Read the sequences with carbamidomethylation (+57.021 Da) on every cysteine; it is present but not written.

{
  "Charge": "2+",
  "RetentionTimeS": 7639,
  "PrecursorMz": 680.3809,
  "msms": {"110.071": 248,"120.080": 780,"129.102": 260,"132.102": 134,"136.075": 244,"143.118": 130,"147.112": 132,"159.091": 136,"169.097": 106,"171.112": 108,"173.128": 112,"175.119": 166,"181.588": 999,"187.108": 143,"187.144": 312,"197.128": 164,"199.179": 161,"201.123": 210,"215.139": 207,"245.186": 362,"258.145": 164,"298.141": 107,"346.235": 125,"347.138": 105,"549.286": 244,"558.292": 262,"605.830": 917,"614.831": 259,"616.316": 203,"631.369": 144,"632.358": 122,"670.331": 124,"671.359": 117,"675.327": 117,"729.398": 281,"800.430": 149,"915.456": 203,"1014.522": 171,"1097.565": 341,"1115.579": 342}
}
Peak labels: a2 = 129.102, y1 = 132.102, y2 = 245.186, int GLS = 258.145, y3 = 346.235, int SGMA = 347.138, b7 = 616.316, y6 = 631.369, b8 = 729.398, b9 = 800.430, b10 = 915.456, b11 = 1014.522, b12-H2O = 1097.565, b12 = 1115.579
Best match: VGLSGMAIADVTLL
Estimated confidence: 99%
Modified residues: none | Chemical formula: C60H106N14O19S | Precursor neutral mass: 1358.747 Da | Order not fixed by the main ion series: V1-A7

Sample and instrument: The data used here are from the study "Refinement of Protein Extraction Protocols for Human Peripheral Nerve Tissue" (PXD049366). The sample is from Homo sapiens. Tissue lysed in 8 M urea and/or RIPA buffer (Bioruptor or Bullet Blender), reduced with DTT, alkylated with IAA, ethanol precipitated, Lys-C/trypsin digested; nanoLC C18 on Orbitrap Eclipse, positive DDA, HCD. Sample conditions: material: sural nerve tissue, fresh frozen; extract: RIPA buffer then 8 M urea, Bullet Blender; dose: 4700 µg tissue. The digestion used trypsin. Mass spectrometer Orbitrap Eclipse, fragmentation HCD.